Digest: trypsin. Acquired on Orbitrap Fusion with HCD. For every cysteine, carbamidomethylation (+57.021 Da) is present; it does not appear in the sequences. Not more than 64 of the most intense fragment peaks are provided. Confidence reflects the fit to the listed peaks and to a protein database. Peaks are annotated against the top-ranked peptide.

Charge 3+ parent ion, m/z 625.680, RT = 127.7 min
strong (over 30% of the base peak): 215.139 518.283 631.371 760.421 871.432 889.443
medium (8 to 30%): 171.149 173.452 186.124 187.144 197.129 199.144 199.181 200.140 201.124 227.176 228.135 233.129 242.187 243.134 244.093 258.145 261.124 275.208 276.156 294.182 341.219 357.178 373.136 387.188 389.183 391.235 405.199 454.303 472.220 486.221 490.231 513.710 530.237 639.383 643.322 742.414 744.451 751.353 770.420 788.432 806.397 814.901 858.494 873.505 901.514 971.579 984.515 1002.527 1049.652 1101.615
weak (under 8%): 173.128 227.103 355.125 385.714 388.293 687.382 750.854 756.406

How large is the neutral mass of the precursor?
1874.018 Da, which is the difference m/z − 1.00728 multiplied by 3.

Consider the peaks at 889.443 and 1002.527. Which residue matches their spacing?
The spacing comes out at 113.084. That corresponds to leucine or isoleucine (L/I), residue mass 113.084.

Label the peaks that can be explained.
275.208 y2; 388.293 y3; 760.421 y6; 873.505 y7; 1101.615 y9; 889.443 b7; 1002.527 b8; 742.414 y6-H2O; 530.237 b4-H2O; 643.322 b5-H2O; 756.406 b6-H2O; 871.432 b7-H2O; 984.515 b8-H2O; 355.125 internal ENE-H2O; 357.178 internal LEN; 373.136 internal ENE; 486.221 internal LENE

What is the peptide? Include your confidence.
{"EFDRLLDILENELKK": 0.99}
Apparently also in the isolation window: IGKPYQTILNILLEEK [z=3] - 276.156 y2; 405.199 y3; 518.283 y4; 631.371 y5; 687.382 b6; 744.451 y6; 788.432 b7; 858.494 y7; 901.514 b8; 971.579 y8